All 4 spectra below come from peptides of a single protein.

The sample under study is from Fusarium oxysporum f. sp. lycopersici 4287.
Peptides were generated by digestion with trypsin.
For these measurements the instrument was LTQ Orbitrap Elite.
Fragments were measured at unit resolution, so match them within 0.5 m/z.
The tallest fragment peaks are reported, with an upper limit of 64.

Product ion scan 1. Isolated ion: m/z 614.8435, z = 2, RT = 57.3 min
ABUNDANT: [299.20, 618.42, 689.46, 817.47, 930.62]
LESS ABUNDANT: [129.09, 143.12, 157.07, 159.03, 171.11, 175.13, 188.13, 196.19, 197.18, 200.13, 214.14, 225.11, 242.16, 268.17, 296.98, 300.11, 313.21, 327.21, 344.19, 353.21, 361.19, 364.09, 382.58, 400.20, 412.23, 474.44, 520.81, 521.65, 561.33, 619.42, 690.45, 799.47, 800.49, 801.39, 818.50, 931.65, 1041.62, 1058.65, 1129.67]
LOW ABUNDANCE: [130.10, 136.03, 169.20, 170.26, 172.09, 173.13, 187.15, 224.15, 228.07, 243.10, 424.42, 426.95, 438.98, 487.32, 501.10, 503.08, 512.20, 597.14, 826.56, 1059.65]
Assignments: 175.13 y1, 361.19 y2, 474.44 y3, 561.33 y4, 618.42 y5, 689.46 y6, 817.47 y7, 930.62 y8, 1058.65 y9, 1129.67 y10, 171.11 b2, 299.20 b3, 412.23 b4, 157.07 y1-H2O, 344.19 y2-NH3, 799.47 y7-H2O, 800.49 y7-NH3, 1041.62 y9-NH3, 520.81 y9-H2O 2+, 143.12 a2, 159.03 imm W, 619.42 y5 iso1, 690.45 y6 iso1, 801.39 y7-NH3 iso1, 818.50 y7 iso1, 931.65 y8 iso1, 1059.65 y9 iso1
Peptide: VAQIQAGSIWR
Match confidence: 0.99

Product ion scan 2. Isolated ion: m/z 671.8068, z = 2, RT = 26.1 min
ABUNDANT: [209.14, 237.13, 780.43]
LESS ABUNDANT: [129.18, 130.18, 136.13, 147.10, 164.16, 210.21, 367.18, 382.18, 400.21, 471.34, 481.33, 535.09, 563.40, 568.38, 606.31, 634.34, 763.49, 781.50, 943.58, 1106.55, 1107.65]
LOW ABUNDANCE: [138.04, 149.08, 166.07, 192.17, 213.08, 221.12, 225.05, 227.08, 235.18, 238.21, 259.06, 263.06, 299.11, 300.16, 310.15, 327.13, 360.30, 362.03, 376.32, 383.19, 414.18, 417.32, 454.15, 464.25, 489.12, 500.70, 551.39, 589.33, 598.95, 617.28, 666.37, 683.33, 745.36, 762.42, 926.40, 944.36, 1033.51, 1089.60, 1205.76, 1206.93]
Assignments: 147.10 y1, 310.15 y2, 367.18 y3, 481.33 y4, 568.38 y5, 683.33 y6, 780.43 y7, 943.58 y8, 1106.55 y9, 1205.76 y10, 237.13 b2, 400.21 b3, 563.40 b4, 1033.51 b9, 129.18 y1-H2O, 464.25 y4-NH3, 551.39 y5-NH3, 666.37 y6-NH3, 762.42 y7-H2O, 763.49 y7-NH3, 926.40 y8-NH3, 1089.60 y9-NH3, 382.18 b3-H2O, 209.14 a2, 136.13 imm Y, 383.19 b3-H2O iso1, 781.50 y7 iso1, 1107.65 y9 iso1, 1206.93 y10 iso1
Peptide: HVYYPDSNGYK
Match confidence: 0.99

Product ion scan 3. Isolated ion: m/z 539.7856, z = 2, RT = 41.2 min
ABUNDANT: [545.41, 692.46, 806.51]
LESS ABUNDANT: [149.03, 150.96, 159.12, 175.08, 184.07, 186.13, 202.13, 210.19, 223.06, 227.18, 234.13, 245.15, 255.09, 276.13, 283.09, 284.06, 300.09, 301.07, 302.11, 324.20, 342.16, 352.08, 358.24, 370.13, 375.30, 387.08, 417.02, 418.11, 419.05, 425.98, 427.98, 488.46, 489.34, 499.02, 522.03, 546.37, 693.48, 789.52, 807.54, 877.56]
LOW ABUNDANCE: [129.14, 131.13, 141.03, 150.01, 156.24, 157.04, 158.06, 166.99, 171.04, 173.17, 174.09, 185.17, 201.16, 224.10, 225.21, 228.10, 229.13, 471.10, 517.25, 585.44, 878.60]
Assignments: 175.08 y1, 276.13 y2, 375.30 y3, 488.46 y4, 545.41 y5, 692.46 y6, 806.51 y7, 877.56 y8, 202.13 b3, 387.08 b5, 358.24 y3-NH3, 789.52 y7-NH3, 184.07 b3-H2O, 255.09 b4-H2O, 370.13 b5-NH3, 517.25 b6-NH3, 174.09 a3, 245.15 a4, 489.34 y4 iso1, 546.37 y5 iso1, 693.48 y6 iso1, 807.54 y7 iso1, 878.60 y8 iso1
Peptide: GGSANFGIVTR
Match confidence: 0.99

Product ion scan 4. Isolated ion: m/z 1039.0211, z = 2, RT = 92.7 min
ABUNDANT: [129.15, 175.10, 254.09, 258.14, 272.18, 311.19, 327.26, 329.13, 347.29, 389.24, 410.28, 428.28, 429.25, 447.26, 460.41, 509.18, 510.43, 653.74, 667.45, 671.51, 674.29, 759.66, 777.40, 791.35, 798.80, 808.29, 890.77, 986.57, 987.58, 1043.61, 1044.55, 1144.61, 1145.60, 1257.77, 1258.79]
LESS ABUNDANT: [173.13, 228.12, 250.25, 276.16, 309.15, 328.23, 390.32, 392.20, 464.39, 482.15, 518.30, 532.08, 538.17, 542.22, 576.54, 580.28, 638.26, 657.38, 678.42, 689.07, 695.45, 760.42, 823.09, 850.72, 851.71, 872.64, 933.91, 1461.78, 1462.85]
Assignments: 175.10 y1, 347.29 y3, 510.43 y4, 657.38 y5, 872.64 y7, 986.57 y9, 1043.61 y10, 1144.61 y11, 1257.77 y12, 1461.78 y14, 389.24 b4, 272.18 b3-H2O, 428.28 b5-H2O, 987.58 y9 iso1, 1044.55 y10 iso1, 1258.79 y12 iso1, 1462.85 y14 iso1
Peptide: TSTVGVAGFLTGGGNTFYTAR
Match confidence: 0.99

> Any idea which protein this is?
FAD-binding PCMH-type domain-containing protein (FOXG_08948, A0A0J9V8S8).

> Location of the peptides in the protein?
HVYYPDSNGYK (37-47), VAQIQAGSIWR (126-136), TSTVGVAGFLTGGGNTFYTAR (154-174), GGSANFGIVTR (211-221).

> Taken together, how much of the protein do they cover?
Of 495 residues, they cover 54 (11%).